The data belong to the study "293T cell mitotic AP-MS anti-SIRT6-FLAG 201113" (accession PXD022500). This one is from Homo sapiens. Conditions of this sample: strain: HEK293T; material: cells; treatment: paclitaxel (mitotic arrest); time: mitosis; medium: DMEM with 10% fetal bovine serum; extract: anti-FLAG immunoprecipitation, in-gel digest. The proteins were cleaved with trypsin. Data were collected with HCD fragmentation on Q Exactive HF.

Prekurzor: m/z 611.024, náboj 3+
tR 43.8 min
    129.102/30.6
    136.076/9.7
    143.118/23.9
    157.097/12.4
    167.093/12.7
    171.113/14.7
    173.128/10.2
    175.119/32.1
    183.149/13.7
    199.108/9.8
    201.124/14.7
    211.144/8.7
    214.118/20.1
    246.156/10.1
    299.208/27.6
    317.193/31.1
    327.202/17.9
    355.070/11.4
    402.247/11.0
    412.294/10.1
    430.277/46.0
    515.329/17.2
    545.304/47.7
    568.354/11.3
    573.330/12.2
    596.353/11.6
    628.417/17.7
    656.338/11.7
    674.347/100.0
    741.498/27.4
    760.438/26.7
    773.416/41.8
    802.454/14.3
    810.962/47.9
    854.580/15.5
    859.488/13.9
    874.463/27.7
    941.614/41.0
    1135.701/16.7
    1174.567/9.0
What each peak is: 810.962 = y14^2 | 941.614 = y8 | 175.119 = y1 | 741.498 = y6 | 760.438 = y13^2 | 628.417 = y5 | 515.329 = y4 | 1135.701 = y9 | 854.580 = y7 | 802.454 = y14-NH3^2 | 859.488 = y15^2 | 183.149 = a2 | 573.330 = y15^3 | 568.354 = y9^2 | 402.247 = y3 | 211.144 = b2
Peptide matches: {"LPTGAQQH(cam)SILLLLNR": "90%"}
Formula: C81H139N25O23; Explained intensity: 37%; Protein match: General transcription factor 3C polypeptide 1 (GTF3C1, Q12789); Protein positions: 231-246; Protein's organism: Homo sapiens; Observed mass: 1830.050 Da